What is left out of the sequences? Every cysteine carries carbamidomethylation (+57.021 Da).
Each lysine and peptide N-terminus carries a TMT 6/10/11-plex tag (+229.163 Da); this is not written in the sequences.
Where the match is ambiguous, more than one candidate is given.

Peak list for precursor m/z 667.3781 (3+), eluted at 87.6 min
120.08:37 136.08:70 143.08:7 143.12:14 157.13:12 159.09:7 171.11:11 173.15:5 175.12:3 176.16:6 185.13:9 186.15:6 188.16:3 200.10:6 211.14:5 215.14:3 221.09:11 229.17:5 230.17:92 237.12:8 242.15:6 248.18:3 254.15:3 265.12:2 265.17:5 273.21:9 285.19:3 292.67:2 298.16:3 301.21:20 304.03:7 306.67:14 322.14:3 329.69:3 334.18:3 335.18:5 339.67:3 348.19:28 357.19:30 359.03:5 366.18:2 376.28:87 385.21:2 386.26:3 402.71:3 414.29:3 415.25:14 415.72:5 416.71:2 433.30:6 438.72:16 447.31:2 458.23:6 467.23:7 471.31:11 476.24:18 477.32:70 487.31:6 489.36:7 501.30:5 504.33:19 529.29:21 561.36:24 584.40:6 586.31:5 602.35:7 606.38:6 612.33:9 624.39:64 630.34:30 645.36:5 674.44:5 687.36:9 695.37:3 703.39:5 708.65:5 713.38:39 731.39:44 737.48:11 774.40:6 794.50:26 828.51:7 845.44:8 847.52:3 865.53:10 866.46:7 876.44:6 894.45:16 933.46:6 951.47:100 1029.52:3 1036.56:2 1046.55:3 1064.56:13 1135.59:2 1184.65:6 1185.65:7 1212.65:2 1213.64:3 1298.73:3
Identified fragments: imm(F) at 120.08 | imm(Y) at 136.08 | int(AA) at 143.08 | int(GL-CO) at 143.12 | int(LA-CO) at 157.13 | int(GL) at 171.11 | int(LA) at 185.13 | int(AAG) at 200.10 | int(YG) at 221.09 | tag ion at 230.17 | int(TY-CO) at 237.12 | int(GLA) at 242.15 | int(TY) at 265.12 | a1 at 273.21 | b1 at 301.21 | int(TYG) at 322.14 | int(YGL) at 334.18 | y1 at 376.28 | b2 at 415.25 | y2 at 477.32 | a3 at 501.30 | b3 at 529.29 | a4 at 602.35 | y3-H2O at 606.38 | b4-H2O at 612.33 | y3 at 624.39 | b4 at 630.34 | a5 at 703.39 | b5-H2O at 713.38 | b5 at 731.39 | y4 at 737.48 | y5 at 794.50 | y6-H2O at 847.52 | y6 at 865.53 | a6 at 866.46 | b6-H2O at 876.44 | b6 at 894.45 | b7-H2O at 933.46 | b7 at 951.47 | a8 at 1036.56 | b8-H2O at 1046.55 | b8 at 1064.56 | b9 at 1135.59
Proposed peptide: ANNTTYGLAAGLFTK
Confidence: 0.99
Modifications: only the fixed ones
Chemical formula: C85[13C]8H148N20[15N]2O26
Calculated monoisotopic mass: 1999.1144 Da
Mass error: -1.0 ppm
Protein match: Aldehyde dehydrogenase 1A1 (Aldh1a1, P24549)
Location: 421-435
Order taken from the database: none

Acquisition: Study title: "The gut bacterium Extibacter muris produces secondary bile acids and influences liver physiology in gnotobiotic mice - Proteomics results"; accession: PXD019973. Sample origin: Mus musculus. The peptides result from digestion with trypsin. Instrument: Q Exactive HF.